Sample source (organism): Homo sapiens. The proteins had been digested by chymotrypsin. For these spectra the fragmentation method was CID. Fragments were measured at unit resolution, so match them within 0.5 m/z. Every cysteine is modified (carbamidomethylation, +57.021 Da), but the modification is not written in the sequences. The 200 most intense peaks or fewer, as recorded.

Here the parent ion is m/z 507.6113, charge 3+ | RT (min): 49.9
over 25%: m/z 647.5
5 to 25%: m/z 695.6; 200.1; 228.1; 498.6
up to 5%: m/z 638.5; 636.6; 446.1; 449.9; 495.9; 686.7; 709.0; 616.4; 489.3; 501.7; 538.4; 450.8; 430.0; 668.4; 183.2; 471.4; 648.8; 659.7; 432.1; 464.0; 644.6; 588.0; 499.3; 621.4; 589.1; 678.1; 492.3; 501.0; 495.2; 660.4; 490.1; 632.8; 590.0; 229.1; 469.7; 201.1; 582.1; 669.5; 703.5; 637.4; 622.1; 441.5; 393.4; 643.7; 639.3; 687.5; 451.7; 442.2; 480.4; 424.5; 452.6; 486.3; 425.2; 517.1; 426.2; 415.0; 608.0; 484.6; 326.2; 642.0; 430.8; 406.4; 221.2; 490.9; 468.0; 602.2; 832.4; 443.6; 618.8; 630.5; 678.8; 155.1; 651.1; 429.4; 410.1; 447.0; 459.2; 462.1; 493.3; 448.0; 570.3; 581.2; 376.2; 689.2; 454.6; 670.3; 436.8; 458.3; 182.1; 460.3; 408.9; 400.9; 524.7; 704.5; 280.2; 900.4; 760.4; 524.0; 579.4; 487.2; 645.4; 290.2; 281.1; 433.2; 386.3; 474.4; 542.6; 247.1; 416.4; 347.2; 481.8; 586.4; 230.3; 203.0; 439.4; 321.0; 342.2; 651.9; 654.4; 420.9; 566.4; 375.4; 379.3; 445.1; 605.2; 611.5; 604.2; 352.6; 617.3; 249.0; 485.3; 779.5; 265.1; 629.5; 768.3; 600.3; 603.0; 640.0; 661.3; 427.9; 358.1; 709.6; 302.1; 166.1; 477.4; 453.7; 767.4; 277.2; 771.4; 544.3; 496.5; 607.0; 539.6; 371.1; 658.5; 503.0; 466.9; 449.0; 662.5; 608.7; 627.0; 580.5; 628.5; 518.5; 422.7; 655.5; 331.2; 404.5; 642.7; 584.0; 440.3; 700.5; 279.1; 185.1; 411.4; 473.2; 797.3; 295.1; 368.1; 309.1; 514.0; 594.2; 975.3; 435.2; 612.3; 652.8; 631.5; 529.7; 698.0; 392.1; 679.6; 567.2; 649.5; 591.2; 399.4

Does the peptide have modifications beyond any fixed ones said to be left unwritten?
No, none to report.

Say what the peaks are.
446.1  y5
647.5  y13++
228.1  b2 +NL
616.4  b12++
695.6  b14++ +SA
638.5  y13-H2O++
200.1  a2
447.0  y5 isotope

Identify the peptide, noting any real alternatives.
NLPGHGLETRVGSAL (secure, 99%)